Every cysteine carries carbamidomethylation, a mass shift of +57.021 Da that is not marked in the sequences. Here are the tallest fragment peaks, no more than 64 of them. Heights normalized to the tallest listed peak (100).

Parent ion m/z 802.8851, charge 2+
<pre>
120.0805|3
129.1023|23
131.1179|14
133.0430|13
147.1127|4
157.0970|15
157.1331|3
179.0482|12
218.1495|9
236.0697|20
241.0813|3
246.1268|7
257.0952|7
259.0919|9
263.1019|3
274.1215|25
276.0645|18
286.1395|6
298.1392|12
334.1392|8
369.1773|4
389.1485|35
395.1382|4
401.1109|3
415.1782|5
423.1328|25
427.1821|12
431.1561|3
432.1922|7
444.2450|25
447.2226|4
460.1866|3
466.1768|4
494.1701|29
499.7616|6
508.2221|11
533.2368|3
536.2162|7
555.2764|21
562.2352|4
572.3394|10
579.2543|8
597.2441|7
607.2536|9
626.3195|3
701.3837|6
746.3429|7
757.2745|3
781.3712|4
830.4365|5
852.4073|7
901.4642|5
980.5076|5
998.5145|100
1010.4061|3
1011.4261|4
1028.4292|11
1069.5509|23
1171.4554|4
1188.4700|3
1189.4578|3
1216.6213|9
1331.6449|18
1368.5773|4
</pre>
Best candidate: ICDFAPAEEKPEAK (confidence 99%)
Chemical formula: C70H109N17O24S
Calculated mass: 1603.7552 Da
Precursor mass error: +0.3 ppm
Share of listed intensity explained: 73%
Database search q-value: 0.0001
Neutral mass: 1603.756 Da
Explained peaks:
| m/z | ion |
|---|---|
| 147.1127 | y1 |
| 218.1495 | y2 |
| 444.2450 | y4 |
| 572.3394 | y5 |
| 701.3837 | y6 |
| 901.4642 | y8 |
| 998.5145 | y9 |
| 499.7616 | y9^2 |
| 1069.5509 | y10 |
| 1216.6213 | y11 |
| 1331.6449 | y12 |
| 746.3429 | y13^2 |
| 274.1215 | b2 |
| 389.1485 | b3 |
| 536.2162 | b4 |
| 607.2536 | b5 |
| 129.1023 | y1-H2O |
| 980.5076 | y9-H2O |
| 246.1268 | a2 |
| 508.2221 | a4 |
| 241.0813 | int. EE-H2O |
| 259.0919 | int. EE |
| 263.1019 | int. DF |
| 276.0645 | int. CD |
| 298.1392 | int. PAE |
| 334.1392 | int. DFA |
| 369.1773 | int. APAE |
| 423.1328 | int. CDF |
| 427.1821 | int. PAEE |
| 494.1701 | int. CDFA |
| 555.2764 | int. PAEEK |
| 120.0805 | imm(F) |
| 133.0430 | imm(C(cam)) |

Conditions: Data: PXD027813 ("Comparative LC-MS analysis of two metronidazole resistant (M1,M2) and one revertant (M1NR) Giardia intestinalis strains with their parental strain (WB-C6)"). Species of origin: Giardia lamblia ATCC 50803. Trophozoites grown to 80% confluence in TYI-S-33, PBS-washed pellets lysed in octyl glucopyranoside/6 M urea, reduced, alkylated, on-filter trypsin digest; label-free 150 min C18 reversed-phase gradient on Q Exactive Plus Orbitrap. Protein cleavage by trypsin. How were the spectra acquired? On Q Exactive Plus, using HCD.